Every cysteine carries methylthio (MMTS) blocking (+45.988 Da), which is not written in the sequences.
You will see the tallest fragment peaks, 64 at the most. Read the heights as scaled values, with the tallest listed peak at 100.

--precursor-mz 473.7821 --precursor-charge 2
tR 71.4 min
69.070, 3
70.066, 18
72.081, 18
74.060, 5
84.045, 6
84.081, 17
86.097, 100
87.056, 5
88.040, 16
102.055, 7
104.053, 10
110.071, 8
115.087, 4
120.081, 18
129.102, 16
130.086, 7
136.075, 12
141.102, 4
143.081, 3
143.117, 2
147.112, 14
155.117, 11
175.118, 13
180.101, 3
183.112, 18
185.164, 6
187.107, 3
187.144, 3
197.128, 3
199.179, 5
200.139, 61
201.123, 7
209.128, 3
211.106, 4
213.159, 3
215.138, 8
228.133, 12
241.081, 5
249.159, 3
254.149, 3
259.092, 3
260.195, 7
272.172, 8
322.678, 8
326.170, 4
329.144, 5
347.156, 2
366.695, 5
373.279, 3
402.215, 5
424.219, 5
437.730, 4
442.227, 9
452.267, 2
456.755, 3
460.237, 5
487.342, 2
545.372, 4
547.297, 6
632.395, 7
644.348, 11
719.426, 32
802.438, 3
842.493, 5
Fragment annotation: y(1) +K at 147.112 | y(2) +I at 260.195 | y(3) +L at 373.279 | y(6) +SAT at 632.395 | y(7) +S at 719.426 | b(2) +NL at 228.133 | y(1)-H2O at 129.102 | y(1)-NH3 at 130.086 | b(2)-NH3 at 211.106 | a(1) at 87.056 | a(2) at 200.139 | int(LS-H2O) at 183.112 | int(TL-CO) at 187.144 | int(TL-H2O) at 197.128 | int(LS) at 201.123 | int(TL) at 215.138 | int(SSAT) at 347.156 | immonium T at 74.060 | immonium K-NH3 at 84.081 | immonium L/I at 86.097
First choice: NLSSATLIK
Assignment confidence: 99%
Mods: none | Bonds covered: 5 of 8 | From protein: SRP-independent targeting protein 1 (SND1, Q04007) | Location: 600-608 | Taxon: Saccharomyces cerevisiae | Neutral mass: 945.550 Da | Order taken from the database: N1-L2, S4-T6

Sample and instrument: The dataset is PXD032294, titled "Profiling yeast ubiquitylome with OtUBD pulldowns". Sampled organism(s): Saccharomyces cerevisiae. Protease: trypsin. Acquisition instrument: Q Exactive.